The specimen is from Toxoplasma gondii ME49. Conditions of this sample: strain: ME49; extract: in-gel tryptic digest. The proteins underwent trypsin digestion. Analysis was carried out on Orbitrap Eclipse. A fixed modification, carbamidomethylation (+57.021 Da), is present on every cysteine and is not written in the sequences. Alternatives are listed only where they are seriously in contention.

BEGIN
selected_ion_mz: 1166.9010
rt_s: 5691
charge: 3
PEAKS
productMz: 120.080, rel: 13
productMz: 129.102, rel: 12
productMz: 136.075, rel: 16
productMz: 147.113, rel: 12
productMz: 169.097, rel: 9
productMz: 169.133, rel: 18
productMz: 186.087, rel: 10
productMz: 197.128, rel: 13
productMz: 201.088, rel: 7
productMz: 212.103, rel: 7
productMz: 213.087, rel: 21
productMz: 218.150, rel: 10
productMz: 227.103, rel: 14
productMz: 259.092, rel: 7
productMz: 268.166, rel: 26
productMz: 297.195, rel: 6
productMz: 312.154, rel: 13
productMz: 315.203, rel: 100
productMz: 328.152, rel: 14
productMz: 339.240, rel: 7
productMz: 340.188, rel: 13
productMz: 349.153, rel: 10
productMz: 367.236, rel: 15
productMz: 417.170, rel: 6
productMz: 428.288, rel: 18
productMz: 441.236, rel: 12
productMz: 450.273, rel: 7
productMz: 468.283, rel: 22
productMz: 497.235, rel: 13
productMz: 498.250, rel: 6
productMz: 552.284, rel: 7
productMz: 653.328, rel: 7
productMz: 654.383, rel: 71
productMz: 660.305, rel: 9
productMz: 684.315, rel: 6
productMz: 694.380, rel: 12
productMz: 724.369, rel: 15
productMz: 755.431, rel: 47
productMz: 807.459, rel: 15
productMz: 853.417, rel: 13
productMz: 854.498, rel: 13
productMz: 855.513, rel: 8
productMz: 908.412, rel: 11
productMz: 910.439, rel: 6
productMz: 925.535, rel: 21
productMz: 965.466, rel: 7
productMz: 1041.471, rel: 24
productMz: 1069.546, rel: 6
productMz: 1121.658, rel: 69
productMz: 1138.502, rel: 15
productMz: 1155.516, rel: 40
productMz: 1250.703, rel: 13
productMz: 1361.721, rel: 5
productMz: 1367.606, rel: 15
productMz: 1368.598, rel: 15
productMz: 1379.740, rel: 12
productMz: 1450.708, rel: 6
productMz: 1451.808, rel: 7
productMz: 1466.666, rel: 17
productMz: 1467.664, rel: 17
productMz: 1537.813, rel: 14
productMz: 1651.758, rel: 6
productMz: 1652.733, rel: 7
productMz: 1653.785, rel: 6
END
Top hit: KFFETAEGMNPDVGQYFSAEEPVAVTPEIPAK [secure, 99%]
Mods: none | Calculated monoisotopic mass: 3497.6701 Da | Matched intensity: 88% | Cleavages seen: 22 of 31 | Observed mass: 3497.681 Da | Residues whose order the peaks leave open: K1-E4, P11-D12, G14-Q15, Y16-F17, S18-A19, P22-V23, P27-E28
Assignments: F immonium 120.080, y1-H2O 129.102, Y immonium 136.075, y1 147.113, int(PA) 169.097, int(PV-CO) 169.133, int(GQ) 186.087, int(PV) 197.128, int(AE) 201.088, int(NP) 212.103, int(PD) 213.087, y2 218.150, int(EP) 227.103, int(EE) 259.092, int(PVA) 268.166, y3-H2O 297.195, int(PDV) 312.154, y3 315.203, int(TPE) 328.152, int(PEI) 340.188, int(GQY) 349.153, int(PVAV) 367.236, y4 428.288, int(TPEI) 441.236, int(PVAVT) 468.283, int(PDVGQ) 497.235, b4 552.284, b5 653.328, y6 654.383, b6 724.369, y7 755.431, b7 853.417, y8 854.498, b8 910.439, y9 925.535, b9 1041.471, y11 1121.658, b10-NH3 1138.502, b10 1155.516, y12 1250.703, y13-H2O 1361.721, b12 1367.606, b12 13C 1368.598, y13 1379.740, b13 1466.666, b13 13C 1467.664, y15 1537.813, b15 1651.758